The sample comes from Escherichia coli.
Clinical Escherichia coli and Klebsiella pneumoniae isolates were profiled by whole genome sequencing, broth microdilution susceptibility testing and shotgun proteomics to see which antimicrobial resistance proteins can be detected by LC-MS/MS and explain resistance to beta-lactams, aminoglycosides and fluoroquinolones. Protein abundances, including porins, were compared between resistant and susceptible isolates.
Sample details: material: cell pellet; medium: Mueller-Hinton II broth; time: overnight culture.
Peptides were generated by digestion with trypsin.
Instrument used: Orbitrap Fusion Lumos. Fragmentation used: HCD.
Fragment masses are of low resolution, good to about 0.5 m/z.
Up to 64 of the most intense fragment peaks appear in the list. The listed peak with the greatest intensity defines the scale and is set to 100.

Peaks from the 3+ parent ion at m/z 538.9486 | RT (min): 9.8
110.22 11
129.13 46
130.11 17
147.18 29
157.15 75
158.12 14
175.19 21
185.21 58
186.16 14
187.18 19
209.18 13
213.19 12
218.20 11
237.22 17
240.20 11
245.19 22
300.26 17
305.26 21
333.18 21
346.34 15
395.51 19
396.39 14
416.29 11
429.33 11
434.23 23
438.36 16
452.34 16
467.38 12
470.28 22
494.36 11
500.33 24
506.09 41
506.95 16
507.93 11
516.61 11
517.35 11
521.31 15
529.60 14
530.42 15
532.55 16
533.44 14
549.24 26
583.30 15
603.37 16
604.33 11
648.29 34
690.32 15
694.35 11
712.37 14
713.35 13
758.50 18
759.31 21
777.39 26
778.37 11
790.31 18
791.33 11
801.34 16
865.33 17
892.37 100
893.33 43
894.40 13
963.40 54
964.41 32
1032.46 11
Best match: VHRPEGNLEIHGEK
Confidence: 0.99
Molecular formula: C69H111N23O22 | Calculated monoisotopic mass: 1613.8274 Da | Precursor mass error: -2.1 ppm | Intensity explained: 23% | Bonds covered: 7 of 13 | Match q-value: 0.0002 | Organism: Escherichia coli | Neutral mass: 1613.824 Da
Ion assignments: 110.22 -> Imm-H, 129.13 -> y1-H2O, 147.18 -> y1, 209.18 -> a2, 237.22 -> b2, 333.18 -> y3, 452.34 -> b8 2+ or y4-H2O, 470.28 -> y4 or y8 2+, 506.09 -> y13 3+, 583.30 -> y5, 694.35 -> y6-H2O, 712.37 -> y6, 758.50 -> y13 2+, 790.31 -> b7, 791.33 -> b7 iso1, 1032.46 -> b9